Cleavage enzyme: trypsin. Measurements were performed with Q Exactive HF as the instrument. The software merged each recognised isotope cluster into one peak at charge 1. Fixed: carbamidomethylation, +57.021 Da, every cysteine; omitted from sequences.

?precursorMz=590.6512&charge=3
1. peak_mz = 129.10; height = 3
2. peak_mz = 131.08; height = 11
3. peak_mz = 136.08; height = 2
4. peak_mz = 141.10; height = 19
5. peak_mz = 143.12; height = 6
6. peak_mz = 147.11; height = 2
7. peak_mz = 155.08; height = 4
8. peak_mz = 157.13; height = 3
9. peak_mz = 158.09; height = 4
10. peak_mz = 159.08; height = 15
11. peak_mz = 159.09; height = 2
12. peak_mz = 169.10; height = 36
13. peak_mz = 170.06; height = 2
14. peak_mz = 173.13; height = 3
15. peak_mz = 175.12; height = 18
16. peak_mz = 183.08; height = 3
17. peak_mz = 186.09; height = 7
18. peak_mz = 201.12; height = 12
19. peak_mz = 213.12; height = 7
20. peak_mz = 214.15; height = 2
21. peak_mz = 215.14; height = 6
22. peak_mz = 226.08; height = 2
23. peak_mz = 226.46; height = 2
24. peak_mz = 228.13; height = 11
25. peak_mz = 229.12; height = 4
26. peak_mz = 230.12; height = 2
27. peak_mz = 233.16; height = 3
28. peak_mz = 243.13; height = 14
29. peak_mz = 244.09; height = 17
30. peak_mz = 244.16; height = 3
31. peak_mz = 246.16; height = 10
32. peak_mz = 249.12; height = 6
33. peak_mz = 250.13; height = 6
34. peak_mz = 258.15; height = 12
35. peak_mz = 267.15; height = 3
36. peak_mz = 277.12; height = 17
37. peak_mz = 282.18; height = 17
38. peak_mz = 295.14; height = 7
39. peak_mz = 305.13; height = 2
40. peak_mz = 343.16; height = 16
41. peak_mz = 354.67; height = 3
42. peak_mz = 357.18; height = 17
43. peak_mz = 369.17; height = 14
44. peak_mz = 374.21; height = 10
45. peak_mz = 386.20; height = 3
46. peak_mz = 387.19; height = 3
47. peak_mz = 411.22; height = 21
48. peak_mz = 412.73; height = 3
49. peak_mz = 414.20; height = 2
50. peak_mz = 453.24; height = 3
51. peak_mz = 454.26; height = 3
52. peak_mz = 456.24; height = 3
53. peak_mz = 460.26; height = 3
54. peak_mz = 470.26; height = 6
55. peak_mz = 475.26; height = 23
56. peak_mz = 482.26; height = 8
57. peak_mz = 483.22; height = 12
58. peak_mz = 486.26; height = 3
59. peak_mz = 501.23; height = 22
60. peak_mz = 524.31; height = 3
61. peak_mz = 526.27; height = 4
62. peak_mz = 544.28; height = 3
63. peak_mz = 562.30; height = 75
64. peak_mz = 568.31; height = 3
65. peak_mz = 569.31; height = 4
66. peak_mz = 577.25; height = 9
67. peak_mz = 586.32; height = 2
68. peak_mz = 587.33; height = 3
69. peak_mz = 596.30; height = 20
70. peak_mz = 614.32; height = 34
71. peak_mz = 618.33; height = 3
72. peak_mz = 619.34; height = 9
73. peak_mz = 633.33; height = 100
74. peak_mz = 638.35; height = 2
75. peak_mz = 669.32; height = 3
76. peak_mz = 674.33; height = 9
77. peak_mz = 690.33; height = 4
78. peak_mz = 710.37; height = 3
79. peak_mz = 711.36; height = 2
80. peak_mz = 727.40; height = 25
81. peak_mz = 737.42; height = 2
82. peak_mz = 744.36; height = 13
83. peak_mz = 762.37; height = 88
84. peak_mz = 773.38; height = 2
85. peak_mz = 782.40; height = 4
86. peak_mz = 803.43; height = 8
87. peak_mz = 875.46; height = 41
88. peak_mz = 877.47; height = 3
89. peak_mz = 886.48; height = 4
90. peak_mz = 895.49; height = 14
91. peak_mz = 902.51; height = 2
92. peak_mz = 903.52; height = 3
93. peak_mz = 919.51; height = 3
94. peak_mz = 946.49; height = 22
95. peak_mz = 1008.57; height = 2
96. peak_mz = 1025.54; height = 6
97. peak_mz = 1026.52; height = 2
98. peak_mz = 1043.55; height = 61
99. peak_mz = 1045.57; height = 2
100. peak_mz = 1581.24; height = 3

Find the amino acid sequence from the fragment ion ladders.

The neutral mass is 1768.932 Da for the 3+ precursor at m/z 590.6512.

y ladder, starting at 19.018 for water plus a proton, read from the C-terminus:
y1 175.12: +156.10 = R
y2 246.16: +71.04 = A
y3 374.21: +128.05 = Q
y4 475.26: +101.05 = T
y5 562.30: +87.04 = S
y6 633.33: +71.03 = A
y7 762.37: +129.04 = E
y8 875.46: +113.09 = L/I
y9 946.49: +71.03 = A
y10 1043.55: +97.06 = P
Intact peptide (MH+) less the final y ion: 726.39 = unidentified residues

b ions read from the N-terminal end; the starting point is a proton (1.007):
b2 159.08: +158.07 = maybe A + S, or G + T; order not shown
b3 258.15: +99.07 = V
b4 386.20: +128.05 = Q
b5 501.23: +115.03 = D
b6 614.32: +113.09 = L/I
b7 727.40: +113.08 = L/I
b9 895.49: +168.09 = maybe A + P; order not shown
b10 1008.57: +113.08 = L/I

These singly charged ions give only part of the sequence: {158.07}VQDLLPALEASTQAR. I and L are not distinguished.

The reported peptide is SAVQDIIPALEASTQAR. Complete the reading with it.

The gap of 158.07 is SA, calculated 158.069.
Peptide mass: 1768.932 Da (calculated).

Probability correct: 0.99
Annotation:
* 175.12 = y1 +R
* 246.16 = y2 +A
* 374.21 = y3 +Q
* 475.26 = y4 +T
* 562.30 = y5 +S
* 633.33 = y6 +A
* 762.37 = y7 +E
* 875.46 = y8 +L
* 946.49 = y9 +A
* 1043.55 = y10 +P
* 159.08 = b2 +SA
* 258.15 = b3 +V
* 386.20 = b4 +Q
* 501.23 = b5 +D
* 614.32 = b6 +I
* 727.40 = b7 +I
* 895.49 = b9 +PA
* 1008.57 = b10 +L
* 158.09 = y1-NH3
* 544.28 = y5-H2O
* 744.36 = y7-H2O
* 1025.54 = y10-H2O
* 1026.52 = y10-NH3
* 369.17 = b4-NH3
* 483.22 = b5-H2O
* 596.30 = b6-H2O
* 710.37 = b7-NH3
* 877.47 = b9-H2O
* 131.08 = a2
* 586.32 = a6
* 141.10 = PA-CO internal
* 169.10 = PA internal
* 201.12 = DI-CO internal
* 215.14 = LE-CO internal
* 228.13 = VQ internal
* 229.12 = DI internal
* 230.12 = TQ internal
* 243.13 = LE internal
* 244.09 = QD internal
* 282.18 = IPA internal
* 343.16 = VQD internal
* 357.18 = QDI internal
* 411.22 = PALE internal
* 414.20 = AVQD internal
* 456.24 = VQDI internal
* 470.26 = QDII internal
* 482.26 = PALEA internal